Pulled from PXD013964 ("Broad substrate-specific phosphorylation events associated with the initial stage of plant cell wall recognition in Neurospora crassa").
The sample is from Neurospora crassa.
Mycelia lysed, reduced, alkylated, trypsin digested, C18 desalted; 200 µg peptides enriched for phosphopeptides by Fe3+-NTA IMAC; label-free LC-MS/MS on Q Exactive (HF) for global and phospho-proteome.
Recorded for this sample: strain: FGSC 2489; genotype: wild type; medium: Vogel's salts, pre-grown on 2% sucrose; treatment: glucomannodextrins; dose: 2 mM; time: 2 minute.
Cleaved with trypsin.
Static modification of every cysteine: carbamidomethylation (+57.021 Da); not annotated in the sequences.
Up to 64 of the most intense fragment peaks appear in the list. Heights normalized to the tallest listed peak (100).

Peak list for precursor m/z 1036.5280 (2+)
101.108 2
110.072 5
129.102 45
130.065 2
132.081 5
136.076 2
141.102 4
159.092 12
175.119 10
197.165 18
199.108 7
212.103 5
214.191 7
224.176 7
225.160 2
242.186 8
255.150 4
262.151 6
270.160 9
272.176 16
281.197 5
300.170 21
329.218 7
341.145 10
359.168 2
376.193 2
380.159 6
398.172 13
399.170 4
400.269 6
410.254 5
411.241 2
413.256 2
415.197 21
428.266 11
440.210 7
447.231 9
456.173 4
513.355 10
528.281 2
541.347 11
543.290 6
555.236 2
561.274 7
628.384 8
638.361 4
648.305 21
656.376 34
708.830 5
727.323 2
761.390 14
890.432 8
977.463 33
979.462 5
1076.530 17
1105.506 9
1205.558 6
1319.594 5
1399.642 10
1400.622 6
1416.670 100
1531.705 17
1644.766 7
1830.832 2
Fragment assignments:
175.12  y1
262.15  y2
376.19  y3
447.23  y4
561.27  y5
648.31  y6
761.39  y7
890.43  y8
977.46  y9
1076.53  y10
1416.67  y13
1531.71  y14
1644.77  y15
242.19  b2
428.27  b3
541.35  b4
656.38  b5
359.17  y3-NH3
1399.64  y13-NH3
224.18  b2-H2O
225.16  b2-NH3
410.25  b3-H2O
411.24  b3-NH3
638.36  b5-H2O
101.11  a1
214.19  a2
400.27  a3
513.36  a4
628.38  a5
212.10  int. PN
272.18  int. IW-CO
300.17  int. IW
341.15  int. PNE
413.26  int. IWL
415.20  int. WLD
440.21  int. LDPN
456.17  int. DPNE
528.28  int. IWLD
159.09  immonium W
Hits: {"KIWLDPNEVSEISNANSR": "99%"}
PTMs: none; Precursor mass error: +3.9 ppm; Bond coverage: 14 of 17; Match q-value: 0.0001; Protein match: Ribosomal protein L19 (NCU05804, Q7S5N9)